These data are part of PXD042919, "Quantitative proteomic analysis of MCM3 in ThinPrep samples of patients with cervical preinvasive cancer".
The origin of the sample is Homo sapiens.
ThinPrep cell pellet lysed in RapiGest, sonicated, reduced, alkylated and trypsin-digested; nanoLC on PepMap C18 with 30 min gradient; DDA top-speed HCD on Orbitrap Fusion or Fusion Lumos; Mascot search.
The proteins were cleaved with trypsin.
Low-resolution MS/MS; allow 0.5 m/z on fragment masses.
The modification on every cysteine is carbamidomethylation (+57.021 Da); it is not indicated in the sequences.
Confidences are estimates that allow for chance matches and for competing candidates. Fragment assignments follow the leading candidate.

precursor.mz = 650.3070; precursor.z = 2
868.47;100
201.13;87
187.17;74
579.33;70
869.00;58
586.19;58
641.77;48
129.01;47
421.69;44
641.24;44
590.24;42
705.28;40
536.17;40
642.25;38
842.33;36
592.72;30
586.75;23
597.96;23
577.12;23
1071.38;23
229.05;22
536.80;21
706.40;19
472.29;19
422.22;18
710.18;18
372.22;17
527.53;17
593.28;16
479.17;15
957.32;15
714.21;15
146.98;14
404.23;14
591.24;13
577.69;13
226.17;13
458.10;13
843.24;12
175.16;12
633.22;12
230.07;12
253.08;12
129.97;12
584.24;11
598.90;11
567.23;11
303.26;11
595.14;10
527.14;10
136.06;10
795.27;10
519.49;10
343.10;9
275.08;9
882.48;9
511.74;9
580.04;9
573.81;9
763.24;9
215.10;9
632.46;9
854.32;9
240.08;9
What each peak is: 146.98 [y1 +K], 303.26 [y2 +R], 404.23 [y3 +T], 590.24 [y4 +W], 705.28 [y5 +D], 842.33 [y6 +H], 421.69 [y6²⁺], 957.32 [y7 +D], 479.17 [y7²⁺], 1071.38 [y8 +N], 536.17 [y8²⁺], 592.72 [y9²⁺ +I], 229.05 [b2 +DI], 343.10 [b3 +N], 458.10 [b4 +D], 595.14 [b5 +H], 710.18 [b6 +D], 129.01 [y1-H2O], 577.12 [b5-H2O], 201.13 [a2], 641.24 [prec-H2O²⁺], 591.24 [y4 13C], 706.40 [y5 13C], 843.24 [y6 13C]
Top hit: DINDHDWTRK
Est. probability: 0.99
Modified residues: none
Theoretical neutral mass: 1298.6004 Da
Backbone bonds with an ion: 9 of 9
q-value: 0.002
Protein: Semenogelin-2 (SEMG2, Q02383)
Protein's organism: Homo sapiens
Measured neutral mass: 1298.599 Da